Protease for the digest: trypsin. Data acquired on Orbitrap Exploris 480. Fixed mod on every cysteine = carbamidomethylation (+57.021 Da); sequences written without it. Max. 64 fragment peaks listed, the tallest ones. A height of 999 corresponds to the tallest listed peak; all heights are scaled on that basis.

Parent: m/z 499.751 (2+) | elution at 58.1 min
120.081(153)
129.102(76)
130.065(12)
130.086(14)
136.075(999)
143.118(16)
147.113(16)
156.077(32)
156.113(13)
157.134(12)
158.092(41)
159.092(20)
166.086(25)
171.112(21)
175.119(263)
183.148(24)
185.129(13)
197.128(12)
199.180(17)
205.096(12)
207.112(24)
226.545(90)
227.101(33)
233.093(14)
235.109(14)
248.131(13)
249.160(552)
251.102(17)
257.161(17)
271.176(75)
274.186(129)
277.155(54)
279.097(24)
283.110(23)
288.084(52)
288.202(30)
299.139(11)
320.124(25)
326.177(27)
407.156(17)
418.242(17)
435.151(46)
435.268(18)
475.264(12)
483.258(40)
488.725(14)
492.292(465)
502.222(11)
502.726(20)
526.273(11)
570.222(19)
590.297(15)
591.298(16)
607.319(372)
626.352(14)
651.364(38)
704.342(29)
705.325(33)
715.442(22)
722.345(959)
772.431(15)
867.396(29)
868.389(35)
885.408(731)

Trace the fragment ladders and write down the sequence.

Precursor m/z 499.751 at 2+ works out to 997.487 Da neutral mass.

y series, C-terminal residue first, counted from water plus a proton (19.018):
y1 175.119: +156.101 = R
y2 288.202: +113.083 = L/I
y3 435.268: +147.066 = F
y4 492.292: +57.024 = G
y5 607.319: +115.027 = D
y6 722.345: +115.026 = D
y7 885.408: +163.063 = Y
Delta mass, final y ion to intact peptide (MH+): 113.09 = L/I

The match is IYDDGFLR (calculated mass 997.487 Da). The ladders do not distinguish L from I.

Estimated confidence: 0.99
Fragment ions: 120.081 = immonium F; 136.075 = immonium Y; 158.092 = y1-NH3; 175.119 = y1; 205.096 = int. GF; 249.160 = a2; 251.102 = int. YD-CO; 271.176 = y2-NH3; 277.155 = b2; 279.097 = int. YD; 288.084 = int. DDG; 288.202 = y2; 320.124 = int. DGF; 418.242 = y3-NH3; 435.151 = int. DDGF; 435.268 = y3; 475.264 = y4-NH3; 492.292 = y4; 590.297 = y5-NH3; 607.319 = y5; 705.325 = y6-NH3; 722.345 = y6; 867.396 = y7-H2O; 868.389 = y7-NH3; 885.408 = y7